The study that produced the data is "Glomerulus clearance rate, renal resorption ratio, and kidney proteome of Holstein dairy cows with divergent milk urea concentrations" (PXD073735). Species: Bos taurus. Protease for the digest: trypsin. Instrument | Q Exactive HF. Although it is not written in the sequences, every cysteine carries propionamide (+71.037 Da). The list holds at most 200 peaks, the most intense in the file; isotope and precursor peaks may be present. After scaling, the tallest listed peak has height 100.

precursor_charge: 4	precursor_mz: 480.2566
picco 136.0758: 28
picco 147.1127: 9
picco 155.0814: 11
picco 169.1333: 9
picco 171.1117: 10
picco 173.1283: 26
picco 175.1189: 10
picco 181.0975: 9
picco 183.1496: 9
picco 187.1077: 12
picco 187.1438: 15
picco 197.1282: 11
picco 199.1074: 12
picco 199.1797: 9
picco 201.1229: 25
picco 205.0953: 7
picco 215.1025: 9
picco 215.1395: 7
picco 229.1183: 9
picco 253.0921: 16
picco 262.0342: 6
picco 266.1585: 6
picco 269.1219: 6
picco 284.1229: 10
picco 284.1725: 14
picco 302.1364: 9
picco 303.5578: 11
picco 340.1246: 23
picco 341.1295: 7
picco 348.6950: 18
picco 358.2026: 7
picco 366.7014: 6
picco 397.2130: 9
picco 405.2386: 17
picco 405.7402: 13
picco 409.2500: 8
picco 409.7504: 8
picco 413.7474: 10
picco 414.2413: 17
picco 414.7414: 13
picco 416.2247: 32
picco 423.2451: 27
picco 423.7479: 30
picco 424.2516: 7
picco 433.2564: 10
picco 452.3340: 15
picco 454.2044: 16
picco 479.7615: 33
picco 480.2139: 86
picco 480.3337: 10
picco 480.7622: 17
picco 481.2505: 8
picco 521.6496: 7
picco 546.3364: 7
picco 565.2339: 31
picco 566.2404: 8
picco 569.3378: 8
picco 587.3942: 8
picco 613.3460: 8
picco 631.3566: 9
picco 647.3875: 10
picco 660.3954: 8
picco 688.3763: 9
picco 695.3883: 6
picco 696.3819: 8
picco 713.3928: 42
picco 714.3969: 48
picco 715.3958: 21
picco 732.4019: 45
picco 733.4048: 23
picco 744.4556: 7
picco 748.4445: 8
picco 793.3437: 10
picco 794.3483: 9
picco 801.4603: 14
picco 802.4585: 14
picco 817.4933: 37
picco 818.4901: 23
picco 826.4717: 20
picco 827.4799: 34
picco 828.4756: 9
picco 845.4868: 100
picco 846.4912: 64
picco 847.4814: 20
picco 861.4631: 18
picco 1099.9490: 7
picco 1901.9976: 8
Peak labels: 147.1127: y1 | 253.0921: b2 | 266.1585: y2-18 | 284.1229: int(DVS-18) | 284.1725: y2 | 302.1364: int(DVS) | 340.1246: b3 | 341.1295: b3 isotope | 413.7474: y8^2 | 414.2413: y12^3 | 565.2339: b5 | 566.2404: b5 isotope | 569.3378: y5 | 695.3883: y7-18 | 713.3928: y7 | 732.4019: y14-18^2 | 793.3437: b7 | 794.3483: b7 isotope | 826.4717: y8
Putative IDs:
#1 DHSPQLDVSLLGSSVVHK: 0.99
Modifications: none
Elemental formula: C83H136N24O28
Monoisotopic mass: 1916.9956 Da
Precursor mass error: +0.9 ppm
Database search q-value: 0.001
From protein: Actin filament-associated protein 1-like 2 (AFAP1L2, Q17R10)
Residues: 211-228